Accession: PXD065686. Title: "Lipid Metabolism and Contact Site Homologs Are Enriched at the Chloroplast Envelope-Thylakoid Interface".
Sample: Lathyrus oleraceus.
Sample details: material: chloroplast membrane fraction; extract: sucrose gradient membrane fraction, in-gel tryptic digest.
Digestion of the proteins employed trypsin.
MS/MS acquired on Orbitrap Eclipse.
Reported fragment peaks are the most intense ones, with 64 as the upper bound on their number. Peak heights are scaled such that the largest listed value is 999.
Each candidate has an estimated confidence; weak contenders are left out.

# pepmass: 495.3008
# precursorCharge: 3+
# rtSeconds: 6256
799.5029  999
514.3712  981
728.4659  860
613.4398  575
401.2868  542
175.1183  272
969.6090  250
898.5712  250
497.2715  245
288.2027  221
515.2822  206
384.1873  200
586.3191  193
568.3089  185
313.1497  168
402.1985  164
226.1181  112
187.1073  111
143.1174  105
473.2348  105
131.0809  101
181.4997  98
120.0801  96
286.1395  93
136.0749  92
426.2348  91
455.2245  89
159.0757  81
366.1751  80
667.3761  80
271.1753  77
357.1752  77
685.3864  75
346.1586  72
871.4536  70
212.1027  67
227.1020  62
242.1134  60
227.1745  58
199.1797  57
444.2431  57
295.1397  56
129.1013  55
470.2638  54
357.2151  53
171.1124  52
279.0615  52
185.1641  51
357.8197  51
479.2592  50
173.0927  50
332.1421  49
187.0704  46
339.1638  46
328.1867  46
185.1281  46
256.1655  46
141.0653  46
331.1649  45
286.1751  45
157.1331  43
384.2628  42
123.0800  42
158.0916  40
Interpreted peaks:
* 131.08 = a2
* 141.07 = b2-18
* 143.12 = int(AV-28)
* 157.13 = int(AI-28)
* 158.09 = y1-17
* 159.08 = b2
* 171.11 = int(AV)
* 173.09 = int(AT)
* 175.12 = y1
* 185.13 = int(AI)
* 187.07 = int(AD)
* 199.18 = int(LL-28)
* 212.10 = b3-18
* 227.17 = int(LL)
* 256.17 = int(AIA)
* 271.18 = y2-17
* 286.14 = int(VAD)
* 286.18 = int(TAI)
* 288.20 = y2
* 313.15 = b4-18
* 328.19 = int(DVL)
* 331.16 = b4
* 357.18 = int(AVAD)
* 357.22 = int(ATAI)
* 384.19 = b5-18
* 384.26 = y3-17
* 401.29 = y3
* 402.20 = b5
* 497.27 = b6-18
* 514.37 = y4
* 515.28 = b6
* 568.31 = b7-18
* 586.32 = b7
* 613.44 = y5
* 667.38 = b8-18
* 685.39 = b8
* 728.47 = y6
* 799.50 = y7
* 871.45 = b10
* 898.57 = y8
* 969.61 = y9
Peptide: ASATAIAVADVLLLR
Est. probability: 0.99
Other contenders: -
Elemental formula: C66H118N18O20
Calculated monoisotopic mass: 1482.8770 Da
Error: +2.4 ppm
Backbone bonds with an ion: 12 of 14
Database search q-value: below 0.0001
Precursor neutral mass: 1482.881 Da
Stretches of unproven order: A1-S2, A3-T4